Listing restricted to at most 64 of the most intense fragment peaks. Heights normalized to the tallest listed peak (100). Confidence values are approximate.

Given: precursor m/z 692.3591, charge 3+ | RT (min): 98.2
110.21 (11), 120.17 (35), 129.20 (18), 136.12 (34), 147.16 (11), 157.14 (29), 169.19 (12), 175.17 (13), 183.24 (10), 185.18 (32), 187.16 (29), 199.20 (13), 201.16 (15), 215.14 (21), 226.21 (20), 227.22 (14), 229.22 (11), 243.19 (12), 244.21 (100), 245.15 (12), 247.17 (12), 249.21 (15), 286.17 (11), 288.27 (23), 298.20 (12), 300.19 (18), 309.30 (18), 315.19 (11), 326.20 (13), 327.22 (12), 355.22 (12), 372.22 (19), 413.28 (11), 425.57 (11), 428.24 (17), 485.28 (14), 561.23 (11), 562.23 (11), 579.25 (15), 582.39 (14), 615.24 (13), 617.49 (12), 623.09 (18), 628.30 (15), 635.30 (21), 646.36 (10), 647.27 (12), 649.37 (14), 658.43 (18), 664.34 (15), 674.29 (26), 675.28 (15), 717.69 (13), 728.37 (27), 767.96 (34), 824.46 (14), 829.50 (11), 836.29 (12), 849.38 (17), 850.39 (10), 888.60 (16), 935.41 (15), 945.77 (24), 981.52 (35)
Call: IADQISDAVLDAILQQDPK with a sodium ion in place of a proton (+21.982 Da); the site is not settled, probability 90%
Neutral mass: 2074.055 Da
Assigned peaks:
110.21 11 unknown
120.17 35 unknown
129.20 18 unknown
136.12 34 unknown
147.16 11 y1
157.14 29 a2
169.19 12 unknown
175.17 13 unknown
183.24 10 unknown
185.18 32 b2
187.16 29 unknown
199.20 13 unknown
201.16 15 unknown
215.14 21 unknown
226.21 20 y2-H2O
227.22 14 unknown
229.22 11 unknown
243.19 12 unknown
244.21 100 y2
245.15 12 unknown
247.17 12 unknown
249.21 15 unknown
286.17 11 unknown
288.27 23 unknown
298.20 12 unknown
300.19 18 b3
309.30 18 unknown
315.19 11 unknown
326.20 13 unknown
327.22 12 unknown
355.22 12 unknown
372.22 19 unknown
413.28 11 unknown
425.57 11 unknown
428.24 17 b4
485.28 14 unknown
561.23 11 unknown
562.23 11 unknown
579.25 15 unknown
582.39 14 b11++
615.24 13 y5
617.49 12 unknown
623.09 18 unknown
628.30 15 b6
635.30 21 unknown
646.36 10 unknown
647.27 12 unknown
649.37 14 unknown
658.43 18 unknown
664.34 15 unknown
674.29 26 b13++
675.28 15 unknown
717.69 13 unknown
728.37 27 y6
767.96 34 y14++
824.46 14 y15++ or y7-NH3
829.50 11 unknown
836.29 12 unknown
849.38 17 unknown
850.39 10 unknown
888.60 16 y16++
935.41 15 b9
945.77 24 unknown
981.52 35 y18++

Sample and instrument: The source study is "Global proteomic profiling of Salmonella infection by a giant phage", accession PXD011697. The sample was taken from Salmonella phage SPN3US. Experimental condition: material: cells; medium: M9CA medium with glucose. The digestion used trypsin. Which instrument? Orbitrap Fusion Lumos. Low-resolution MS/MS; allow 0.5 m/z on fragment masses.